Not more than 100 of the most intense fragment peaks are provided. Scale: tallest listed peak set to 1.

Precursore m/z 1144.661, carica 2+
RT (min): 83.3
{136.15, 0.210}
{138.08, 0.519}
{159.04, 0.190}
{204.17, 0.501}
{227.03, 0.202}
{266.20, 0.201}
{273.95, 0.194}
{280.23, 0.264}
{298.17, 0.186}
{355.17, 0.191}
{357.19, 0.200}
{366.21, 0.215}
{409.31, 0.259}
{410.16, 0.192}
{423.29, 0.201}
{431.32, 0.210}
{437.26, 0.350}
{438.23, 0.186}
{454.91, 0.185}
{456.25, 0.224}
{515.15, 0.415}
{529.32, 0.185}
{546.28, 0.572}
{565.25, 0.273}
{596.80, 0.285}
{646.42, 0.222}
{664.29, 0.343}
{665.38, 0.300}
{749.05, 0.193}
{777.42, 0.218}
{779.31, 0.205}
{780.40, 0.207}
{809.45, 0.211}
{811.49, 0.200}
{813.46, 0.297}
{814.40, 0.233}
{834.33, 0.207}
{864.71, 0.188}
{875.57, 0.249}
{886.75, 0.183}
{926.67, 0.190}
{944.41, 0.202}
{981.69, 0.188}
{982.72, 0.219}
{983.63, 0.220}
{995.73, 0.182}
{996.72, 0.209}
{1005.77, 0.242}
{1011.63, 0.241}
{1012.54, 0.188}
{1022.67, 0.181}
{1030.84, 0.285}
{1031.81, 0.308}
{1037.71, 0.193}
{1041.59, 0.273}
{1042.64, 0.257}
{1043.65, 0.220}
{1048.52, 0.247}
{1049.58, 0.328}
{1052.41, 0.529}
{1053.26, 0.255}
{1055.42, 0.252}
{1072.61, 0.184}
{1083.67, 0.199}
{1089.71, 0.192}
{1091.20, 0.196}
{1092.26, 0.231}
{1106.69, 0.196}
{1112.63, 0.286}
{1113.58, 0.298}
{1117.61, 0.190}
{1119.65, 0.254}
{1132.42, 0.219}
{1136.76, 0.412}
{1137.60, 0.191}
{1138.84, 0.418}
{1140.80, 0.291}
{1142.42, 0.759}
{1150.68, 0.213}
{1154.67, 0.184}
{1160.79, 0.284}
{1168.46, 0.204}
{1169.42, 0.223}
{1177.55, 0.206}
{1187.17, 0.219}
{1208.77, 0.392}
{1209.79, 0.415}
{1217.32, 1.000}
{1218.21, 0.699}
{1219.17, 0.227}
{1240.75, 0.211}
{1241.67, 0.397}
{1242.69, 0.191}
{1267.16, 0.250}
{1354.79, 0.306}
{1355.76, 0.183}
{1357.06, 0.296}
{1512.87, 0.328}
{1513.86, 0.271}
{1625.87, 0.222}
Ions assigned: 431.32 y(4)+ | 813.46 y(8)+ | 1041.59 y(10)+ | 1112.63 y(11)+ | 1240.75 y(12)+ | 926.67 y(18)++ | 437.26 b(4)+ | 565.25 b(5)+ | 664.29 b(6)+ | 777.42 b(7)+ | 864.71 b(8)+ | 1048.52 b(10)+ | 646.42 b(6)-H2O+ | 409.31 a(4)+
Peptide call: LDAHKVLSALQAVQ(deam)GLLVAQGR
Estimated confidence: weak
Precursor neutral mass: 2287.307 Da

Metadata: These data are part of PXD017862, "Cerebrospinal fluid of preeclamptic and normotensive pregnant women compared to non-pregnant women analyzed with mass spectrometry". Organism(s): Homo sapiens. Sample details: material: cerebrospinal fluid. Protease: trypsin. Recorded with HCD fragmentation (instrument: Orbitrap Fusion Lumos). MS2 resolution: low (0.5 m/z tolerance).